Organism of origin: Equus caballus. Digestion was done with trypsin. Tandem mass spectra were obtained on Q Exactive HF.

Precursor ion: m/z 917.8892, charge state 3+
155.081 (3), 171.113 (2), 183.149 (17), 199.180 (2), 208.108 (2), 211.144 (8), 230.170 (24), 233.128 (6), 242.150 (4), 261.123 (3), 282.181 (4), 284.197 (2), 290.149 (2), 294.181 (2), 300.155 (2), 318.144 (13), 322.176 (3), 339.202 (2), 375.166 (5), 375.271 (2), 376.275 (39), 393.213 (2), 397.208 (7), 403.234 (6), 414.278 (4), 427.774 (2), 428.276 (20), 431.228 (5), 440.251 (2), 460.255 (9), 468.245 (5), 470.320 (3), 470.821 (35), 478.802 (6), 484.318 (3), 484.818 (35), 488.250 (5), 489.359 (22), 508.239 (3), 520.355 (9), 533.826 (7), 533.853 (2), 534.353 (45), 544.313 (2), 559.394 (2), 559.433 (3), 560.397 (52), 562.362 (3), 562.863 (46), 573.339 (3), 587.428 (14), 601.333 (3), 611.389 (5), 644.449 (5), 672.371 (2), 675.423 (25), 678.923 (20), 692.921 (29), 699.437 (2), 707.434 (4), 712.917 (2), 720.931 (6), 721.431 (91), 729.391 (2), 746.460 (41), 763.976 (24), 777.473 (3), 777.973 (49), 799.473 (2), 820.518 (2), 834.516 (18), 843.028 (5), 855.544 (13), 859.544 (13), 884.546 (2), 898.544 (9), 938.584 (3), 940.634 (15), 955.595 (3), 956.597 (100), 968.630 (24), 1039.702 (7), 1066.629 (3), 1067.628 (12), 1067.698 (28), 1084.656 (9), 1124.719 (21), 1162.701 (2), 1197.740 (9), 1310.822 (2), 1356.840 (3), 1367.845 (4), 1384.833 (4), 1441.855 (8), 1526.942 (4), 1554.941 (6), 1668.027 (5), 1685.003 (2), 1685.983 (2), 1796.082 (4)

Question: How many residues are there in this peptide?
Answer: Length: 20 residues.

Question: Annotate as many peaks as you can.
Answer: 376.275 (y1 +K[+229.1629]), 489.359 (y2 +L), 560.397 (y3 +A), 675.423 (y4 +D), 746.460 (y5 +A), 859.544 (y6 +I), 956.597 (y7 +P), 478.802 (y7++), 1084.656 (y8 +Q), 1197.740 (y9 +L), 1310.822 (y10 +L), 1367.845 (y11 +G), 587.428 (b1 +[+229.1629]-K[+229.1629]), 644.449 (b2 +G), 855.544 (b4 +PN), 428.276 (b4++), 968.630 (b5 +I), 484.818 (b5++), 1067.698 (b6 +V), 534.353 (b6++), 1124.719 (b7 +G), 562.863 (b7++), 611.389 (b8++ +P), 1384.833 (b9 +Y), 692.921 (b9++), 1441.855 (b10 +G), 721.431 (b10++), 1554.941 (b11 +L), 777.973 (b11++), 1668.027 (b12 +L), 834.516 (b12++), 1796.082 (b13 +Q), 898.544 (b13++), 938.584 (y7-H2O), 1067.628 (y8-NH3), 533.826 (y8-H2O++), 712.917 (b10-NH3++), 559.433 (a1), 940.634 (a5), 1039.702 (a6), 1356.840 (a9), 1526.942 (a11), 155.081 (internal GP), 171.113 (internal GL), 183.149 (internal PI-CO), 211.144 (internal PI), 233.128 (internal PY-CO), 242.150 (internal LQ), 261.123 (internal PY), 282.181 (internal PIA), 284.197 (internal GLL), 300.155 (internal IAD), 318.144 (internal GPY), 339.202 (internal LQP), 375.166 (internal GPYG), 397.208 (internal PIAD), 431.228 (internal PYGL), 468.245 (internal PIADA), 544.313 (internal PYGLL), 672.371 (internal PYGLLQ), 230.170 (whole tag)

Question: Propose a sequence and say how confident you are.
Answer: [+229.1629]-K[+229.1629]GPNIVGPYGLLQPIADALK[+229.1629]
Reliability: 0.99

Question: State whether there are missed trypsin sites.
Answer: 1 left uncut: after K1.

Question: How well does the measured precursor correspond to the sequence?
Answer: By calculation the m/z is 917.8962, which means an error of -7.6 ppm.

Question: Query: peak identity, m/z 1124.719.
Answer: The peak at m/z 1124.719 is b7: the first 7 residues (KGPNIVG), charge 1+.